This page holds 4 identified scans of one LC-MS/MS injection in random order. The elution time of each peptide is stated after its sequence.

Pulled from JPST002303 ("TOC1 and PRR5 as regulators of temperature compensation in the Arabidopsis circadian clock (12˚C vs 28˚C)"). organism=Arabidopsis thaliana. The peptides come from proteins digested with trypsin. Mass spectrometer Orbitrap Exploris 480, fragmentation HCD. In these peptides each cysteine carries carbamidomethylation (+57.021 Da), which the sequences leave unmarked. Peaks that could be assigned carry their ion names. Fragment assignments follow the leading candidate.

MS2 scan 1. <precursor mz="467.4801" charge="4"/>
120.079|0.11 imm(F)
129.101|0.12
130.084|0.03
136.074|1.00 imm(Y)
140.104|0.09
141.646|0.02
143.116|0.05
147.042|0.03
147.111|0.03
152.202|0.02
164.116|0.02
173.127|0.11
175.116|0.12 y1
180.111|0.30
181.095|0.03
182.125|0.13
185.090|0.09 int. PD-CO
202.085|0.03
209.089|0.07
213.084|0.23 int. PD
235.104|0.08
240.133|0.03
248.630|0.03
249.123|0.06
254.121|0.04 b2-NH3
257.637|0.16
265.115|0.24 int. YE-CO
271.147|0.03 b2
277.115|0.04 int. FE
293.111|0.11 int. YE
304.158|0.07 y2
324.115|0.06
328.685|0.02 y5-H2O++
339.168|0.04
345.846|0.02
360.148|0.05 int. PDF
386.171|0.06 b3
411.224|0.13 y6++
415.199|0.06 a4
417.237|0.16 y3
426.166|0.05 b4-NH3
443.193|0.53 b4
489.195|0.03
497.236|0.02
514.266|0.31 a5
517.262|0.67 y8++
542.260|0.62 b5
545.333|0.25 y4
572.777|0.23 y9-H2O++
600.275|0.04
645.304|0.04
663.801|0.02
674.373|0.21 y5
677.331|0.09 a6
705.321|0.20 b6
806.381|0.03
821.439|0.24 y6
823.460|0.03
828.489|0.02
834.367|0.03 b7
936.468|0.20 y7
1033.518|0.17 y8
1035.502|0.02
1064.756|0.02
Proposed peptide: NRDGVYEPDFEKLER
Match confidence: 99%
RT (min): 46.7

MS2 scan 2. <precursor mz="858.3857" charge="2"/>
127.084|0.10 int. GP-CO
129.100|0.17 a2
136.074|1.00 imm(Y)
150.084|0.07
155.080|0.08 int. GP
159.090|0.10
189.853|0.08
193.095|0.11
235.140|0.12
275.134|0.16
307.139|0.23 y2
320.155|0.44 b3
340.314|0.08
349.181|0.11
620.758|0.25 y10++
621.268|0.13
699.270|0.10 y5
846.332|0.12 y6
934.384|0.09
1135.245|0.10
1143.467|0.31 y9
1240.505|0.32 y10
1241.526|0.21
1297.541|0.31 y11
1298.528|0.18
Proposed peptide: VGYVGPPAEFNYDCK
Match confidence: 99%
RT (min): 57.4

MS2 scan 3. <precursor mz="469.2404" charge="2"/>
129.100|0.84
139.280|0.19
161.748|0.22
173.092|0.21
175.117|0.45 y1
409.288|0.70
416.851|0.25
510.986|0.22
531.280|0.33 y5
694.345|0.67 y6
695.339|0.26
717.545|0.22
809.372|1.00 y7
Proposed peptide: KDYGIGER
Match confidence: 99%
RT (min): 8.4

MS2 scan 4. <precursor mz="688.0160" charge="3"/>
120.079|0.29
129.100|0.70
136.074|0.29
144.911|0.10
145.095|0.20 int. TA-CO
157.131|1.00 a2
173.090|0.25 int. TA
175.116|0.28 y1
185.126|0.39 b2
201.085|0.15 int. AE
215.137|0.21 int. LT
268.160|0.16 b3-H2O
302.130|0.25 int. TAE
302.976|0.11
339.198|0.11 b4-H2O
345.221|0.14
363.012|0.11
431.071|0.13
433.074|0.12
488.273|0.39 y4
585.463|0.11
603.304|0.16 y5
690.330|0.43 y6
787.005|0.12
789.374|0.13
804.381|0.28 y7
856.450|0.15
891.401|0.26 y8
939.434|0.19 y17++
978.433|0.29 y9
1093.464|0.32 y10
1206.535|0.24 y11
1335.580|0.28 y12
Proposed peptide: ALTAELKELDSSNSDAIER
Match confidence: 99%
RT (min): 56.3